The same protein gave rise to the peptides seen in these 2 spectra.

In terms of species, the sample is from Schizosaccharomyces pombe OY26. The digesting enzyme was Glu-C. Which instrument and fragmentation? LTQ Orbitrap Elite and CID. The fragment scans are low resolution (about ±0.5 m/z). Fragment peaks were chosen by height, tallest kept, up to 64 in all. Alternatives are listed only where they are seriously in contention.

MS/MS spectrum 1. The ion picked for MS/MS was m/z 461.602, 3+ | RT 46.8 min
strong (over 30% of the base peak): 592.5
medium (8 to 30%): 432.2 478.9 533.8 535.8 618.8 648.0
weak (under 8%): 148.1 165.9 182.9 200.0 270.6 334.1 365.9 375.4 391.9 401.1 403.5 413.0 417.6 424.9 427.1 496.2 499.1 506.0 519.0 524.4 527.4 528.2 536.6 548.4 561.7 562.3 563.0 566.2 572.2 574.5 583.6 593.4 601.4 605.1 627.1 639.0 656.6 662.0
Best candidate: AQLNPKRKIWE
Certainty: near certain
Marked peaks:
592.5,y9²⁺
618.8,b10²⁺
432.2,y10-H2O³⁺
535.8,y8²⁺
478.9,y7²⁺
656.6,y10²⁺
200.0,b2
524.4,b5
148.1,y1

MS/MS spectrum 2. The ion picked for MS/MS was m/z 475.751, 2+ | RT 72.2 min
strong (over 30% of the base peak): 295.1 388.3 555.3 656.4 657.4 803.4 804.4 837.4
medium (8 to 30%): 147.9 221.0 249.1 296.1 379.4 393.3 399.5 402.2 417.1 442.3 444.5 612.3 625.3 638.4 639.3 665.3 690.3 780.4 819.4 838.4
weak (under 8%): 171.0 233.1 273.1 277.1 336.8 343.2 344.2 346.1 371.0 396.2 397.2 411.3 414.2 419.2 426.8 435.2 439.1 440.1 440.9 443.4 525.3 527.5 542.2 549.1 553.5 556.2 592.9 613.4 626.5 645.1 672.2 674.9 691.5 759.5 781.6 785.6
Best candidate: IGDRLTFE
Certainty: near certain
Marked peaks:
656.4,b6
803.4,b7
295.1,y2
837.4,y7
804.4,b7 M+1
657.4,b6 M+1
555.3,b5
147.9,y1
638.4,b6-H2O
780.4,y6
838.4,y7 M+1
402.2,b7²⁺
442.3,b4
819.4,y7-H2O
665.3,y5
781.6,y6 M+1
277.1,y2-H2O
396.2,y3
556.2,b5 M+1
171.0,b2
414.2,a4

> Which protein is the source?
tRNA-aminoacylation cofactor arc1 (SPAC30C2.04, Q9P6K7).

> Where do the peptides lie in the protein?
IGDRLTFE (377-384), AQLNPKRKIWE (393-403).

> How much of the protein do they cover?
covered=19; length=450 residues; coverage=4%